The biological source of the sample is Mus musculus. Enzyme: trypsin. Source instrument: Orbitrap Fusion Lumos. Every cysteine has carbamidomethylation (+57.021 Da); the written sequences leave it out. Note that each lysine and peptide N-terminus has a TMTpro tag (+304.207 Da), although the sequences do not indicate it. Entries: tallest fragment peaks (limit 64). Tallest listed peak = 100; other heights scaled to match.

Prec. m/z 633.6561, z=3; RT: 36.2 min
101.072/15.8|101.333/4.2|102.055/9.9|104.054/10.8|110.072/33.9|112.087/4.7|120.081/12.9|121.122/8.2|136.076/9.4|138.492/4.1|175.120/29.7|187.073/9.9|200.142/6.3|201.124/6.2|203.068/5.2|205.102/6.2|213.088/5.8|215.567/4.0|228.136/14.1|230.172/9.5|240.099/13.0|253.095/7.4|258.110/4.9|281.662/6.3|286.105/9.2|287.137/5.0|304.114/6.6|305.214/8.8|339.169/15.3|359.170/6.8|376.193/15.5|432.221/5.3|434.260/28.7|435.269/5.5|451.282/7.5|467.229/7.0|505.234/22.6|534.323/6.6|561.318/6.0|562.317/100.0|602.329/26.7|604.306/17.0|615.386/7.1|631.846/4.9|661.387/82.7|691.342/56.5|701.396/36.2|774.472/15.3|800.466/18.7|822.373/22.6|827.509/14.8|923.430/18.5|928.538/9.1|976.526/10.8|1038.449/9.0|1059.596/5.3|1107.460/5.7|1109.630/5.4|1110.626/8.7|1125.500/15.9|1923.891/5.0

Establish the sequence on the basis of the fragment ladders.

Precursor m/z = 633.6561, charge = 3+, neutral mass = 1897.946 Da.

From the C-terminus, the y series, with water plus one proton (19.018) as its origin:
y1 175.120: +156.102 = R
y3 376.193: +201.073 = a gap that may be N + S (this step gives no order)
y4 505.234: +129.041 = E
y5 604.306: +99.072 = V
y6 691.342: +87.036 = S
y7 822.373: +131.031 = M
y8 923.430: +101.057 = T
y9 1038.449: +115.019 = D
y10 1125.500: +87.051 = S
Step from the last y ion to MH+: 773.45 = a gap, left open

We read the b series from the N-terminus, starting from a proton (1.007):
b1 434.260: +433.253 = E with the terminal +304.21
b2 562.317: +128.057 = Q
b3 661.387: +99.070 = V
b4 774.472: +113.085 = L/I
b6 976.526: +202.054 = a gap that may be D + S (this step gives no order)

Result: EQVLSDTMSVE[gap 201.073]R, incomplete where a mass is shown. L stands for leucine or isoleucine, which have the same mass.

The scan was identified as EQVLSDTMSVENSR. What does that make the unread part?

201.073 = NS (calculated 201.075)
The peptide's calculated mass is 1897.938 Da.

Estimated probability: 0.99
Fragment ions: {"101.072": "Q immonium", "102.055": "E immonium", "104.054": "M immonium", "112.087": "R-17 immonium", "175.120": "y1", "200.142": "QV-28 internal", "201.124": "LS internal", "203.068": "SD internal", "228.136": "QV internal", "286.105": "SDT-18 internal", "304.114": "SDT internal", "305.214": "intact tag", "359.170": "y3-17", "376.193": "y3", "434.260": "b1", "505.234": "y4", "534.323": "a2", "562.317": "b2", "604.306": "y5", "661.387": "b3", "691.342": "y6", "774.472": "b4", "822.373": "y7", "923.430": "y8", "976.526": "b6", "1038.449": "y9", "1107.460": "y10-18", "1125.500": "y10"}